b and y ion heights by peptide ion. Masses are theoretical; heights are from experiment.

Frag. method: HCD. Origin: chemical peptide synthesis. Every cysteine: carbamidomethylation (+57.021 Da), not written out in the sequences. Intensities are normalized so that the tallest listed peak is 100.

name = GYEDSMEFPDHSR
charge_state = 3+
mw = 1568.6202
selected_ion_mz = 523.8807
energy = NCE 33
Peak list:
[175.119, 10] "y1"
[200.109, 1] "y3++"
[221.092, 25] "b2"
[262.151, 10] "y2"
[306.148, 23] "y5++"
[350.135, 3] "b3"
[379.683, 16] "y6++"
[399.210, 40] "y3"
[444.204, 4] "y7++"
[509.724, 6] "y8++"
[514.237, 11] "y4"
[553.240, 8] "y9++"
[610.754, 7] "y10++"
[611.290, 100] "y5"
[675.275, 5] "y11++"
[758.358, 39] "y6"
[887.401, 22] "y7"
[1018.441, 5] "y8"
[1105.473, 3] "y9"

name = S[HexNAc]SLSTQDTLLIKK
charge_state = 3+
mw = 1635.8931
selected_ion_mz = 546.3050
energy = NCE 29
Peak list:
[147.113, 31] "y1"
[275.208, 81] "y2"
[388.292, 39] "y3"
[479.800, 3] "y8++"
[501.376, 33] "y4"
[530.324, 23] "y9++"
[573.840, 78] "y10++"
[614.460, 11] "y5"
[630.382, 94] "y11++"
[673.898, 33] "y12++"
[715.508, 44] "y6"
[830.535, 51] "y7"
[958.593, 51] "y8"
[1059.641, 68] "y9"
[1146.673, 100] "y10"
[1259.757, 12] "y11"

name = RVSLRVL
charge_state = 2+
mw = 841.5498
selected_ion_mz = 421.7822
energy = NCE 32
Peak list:
[132.102, 30] "y1"
[231.170, 16] "y2"
[256.177, 10] "b2"
[306.701, 100] "b5++"
[343.209, 22] "b3"
[356.235, 12] "b6++"
[387.271, 4] "y3"
[456.293, 38] "b4"
[500.355, 6] "y4"
[587.388, 56] "y5"
[686.456, 44] "y6"

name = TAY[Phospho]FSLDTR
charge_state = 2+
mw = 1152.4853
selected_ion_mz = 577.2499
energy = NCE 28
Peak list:
[173.092, 33] "b2"
[175.119, 12] "y1"
[276.167, 60] "y2"
[391.194, 13] "y3"
[416.122, 37] "b3"
[504.278, 10] "y4"
[526.726, 15] "y8++"
[563.190, 6] "b4"
[591.310, 38] "y5"
[650.222, 2] "b5"
[738.378, 62] "y6"
[878.333, 3] "b7"
[981.408, 100] "y7"
[1052.445, 9] "y8"

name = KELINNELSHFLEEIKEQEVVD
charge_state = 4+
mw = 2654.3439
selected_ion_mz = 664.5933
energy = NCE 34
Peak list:
[134.045, 100] "y1"
[233.113, 88] "y2"
[258.145, 13] "b2"
[356.703, 2] "b6++"
[371.229, 16] "b3"
[421.224, 2] "b7++"
[477.766, 5] "b8++"
[484.313, 12] "b4"
[589.812, 28] "b10++"
[598.356, 7] "b5"
[609.298, 2] "y10++"
[663.346, 29] "b11++"
[689.697, 8] "b17+++"
[712.399, 6] "b6"
[719.888, 22] "b12++"
[732.383, 13] "b18+++"
[775.397, 27] "b19+++"
[784.409, 29] "b13++"
[808.420, 16] "b20+++"
[841.441, 10] "b7"
[848.931, 83] "b14++"
[905.473, 54] "b15++"
[954.525, 8] "b8"
[969.520, 42] "b16++"
[1034.042, 5] "b17++"
[1041.557, 6] "b9"
[1162.592, 5] "b19++"
[1178.616, 3] "b10"

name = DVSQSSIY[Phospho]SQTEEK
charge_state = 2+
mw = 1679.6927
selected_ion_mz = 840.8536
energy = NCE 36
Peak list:
[147.113, 16] "y1"
[215.103, 72] "b2"
[276.155, 15] "y2"
[302.135, 15] "b3"
[405.198, 11] "y3"
[506.246, 41] "y4"
[517.225, 11] "b5"
[721.336, 59] "y6"
[964.366, 100] "y7"
[1077.450, 39] "y8"
[1164.482, 52] "y9"
[1251.514, 53] "y10"

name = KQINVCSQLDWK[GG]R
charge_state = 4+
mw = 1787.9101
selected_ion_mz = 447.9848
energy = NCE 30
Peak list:
[175.119, 54] "y1"
[242.648, 7] "b4++"
[257.161, 10] "b2"
[292.182, 8] "b5++"
[302.172, 7] "y3++"
[370.245, 32] "b3"
[416.227, 11] "y5++"
[417.257, 25] "y2"
[484.288, 61] "b4"
[523.773, 14] "y7++"
[583.356, 65] "b5"
[603.336, 58] "y3"
[603.788, 24] "y8++"
[718.363, 100] "y4"
[831.447, 87] "y5"
[959.506, 14] "y6"
[1046.538, 14] "y7"

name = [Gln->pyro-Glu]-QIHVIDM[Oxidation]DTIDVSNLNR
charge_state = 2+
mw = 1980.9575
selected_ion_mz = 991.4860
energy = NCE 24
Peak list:
[175.119, 6] "y1"
[289.162, 11] "y2"
[362.182, 53] "b3"
[402.246, 5] "y3"
[461.251, 100] "b4"
[516.289, 11] "y4"
[574.335, 54] "b5"
[603.321, 42] "y5"
[689.362, 30] "b6"
[702.389, 38] "y6"
[817.416, 36] "y7"
[836.397, 11] "b7"
[879.428, 40] "y15++"
[930.500, 9] "y8"
[951.424, 20] "b8"
[1031.548, 23] "y9"
[1052.472, 9] "b9"
[1146.575, 16] "y10"
[1165.556, 14] "b10"
[1280.583, 24] "b11"
[1293.610, 19] "y11"
[1379.651, 16] "b12"
[1408.637, 49] "y12"
[1466.683, 5] "b13"
[1521.721, 39] "y13"
[1620.790, 11] "y14"
[1693.810, 4] "b15"

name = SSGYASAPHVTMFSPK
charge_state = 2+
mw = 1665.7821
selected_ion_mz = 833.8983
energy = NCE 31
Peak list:
[147.113, 6] "y1"
[175.071, 2] "b2"
[232.093, 9] "b3"
[244.166, 33] "y2"
[331.198, 15] "y3"
[395.156, 8] "b4"
[466.193, 8] "b5"
[473.744, 6] "y8++"
[478.266, 4] "y4"
[522.271, 20] "y9++"
[553.225, 5] "b6"
[557.789, 4] "y10++"
[601.305, 8] "y11++"
[609.307, 7] "y5"
[624.262, 4] "b7"
[636.824, 11] "y12++"
[710.354, 24] "y6"
[718.356, 6] "y13++"
[746.866, 9] "y14++"
[790.382, 2] "y15++"
[809.423, 13] "y7"
[858.374, 5] "b9"
[946.482, 10] "y8"
[957.442, 6] "b10"
[1043.534, 100] "y9"
[1058.490, 2] "b11"
[1114.571, 17] "y10"
[1189.531, 1] "b12"
[1201.603, 31] "y11"
[1272.641, 25] "y12"
[1336.599, 6] "b13"
[1423.631, 6] "b14"

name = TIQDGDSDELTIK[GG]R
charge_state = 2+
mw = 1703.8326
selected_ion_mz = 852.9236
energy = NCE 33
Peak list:
[175.119, 51] "y1"
[215.139, 45] "b2"
[343.198, 13] "b3"
[417.257, 59] "y2"
[530.341, 43] "y3"
[631.389, 92] "y4"
[744.473, 69] "y5"
[873.515, 73] "y6"
[988.542, 42] "y7"
[1075.574, 85] "y8"
[1190.601, 33] "y9"
[1247.623, 94] "y10"
[1362.650, 100] "y11"
[1490.708, 33] "y12"

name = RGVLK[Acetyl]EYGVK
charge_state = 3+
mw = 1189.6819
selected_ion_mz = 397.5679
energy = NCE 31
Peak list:
[147.113, 82] "y1"
[214.130, 14] "b2"
[233.637, 2] "y4++"
[246.181, 23] "y2"
[298.698, 5] "b5++"
[303.203, 63] "y3"
[313.198, 100] "b3"
[383.211, 6] "y6++"
[426.282, 79] "b4"
[466.266, 84] "y4"
[595.309, 82] "y5"
[725.430, 24] "b6"
[765.414, 40] "y6"
[878.498, 2] "y7"
[945.515, 5] "b8"

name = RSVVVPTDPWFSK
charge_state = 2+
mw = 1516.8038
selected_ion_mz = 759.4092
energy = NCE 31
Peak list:
[147.113, 7] "y1"
[234.145, 18] "y2"
[381.213, 17] "y3"
[442.277, 3] "b4"
[476.267, 9] "b9++"
[541.346, 23] "b5"
[567.293, 3] "y4"
[569.306, 1] "b10++"
[664.345, 64] "y5"
[686.356, 1] "b12++"
[739.446, 2] "b7"
[854.473, 100] "b8"
[951.526, 4] "b9"
[977.473, 9] "y8"
[1137.605, 12] "b10"
[1284.674, 8] "b11"
[1371.706, 3] "b12"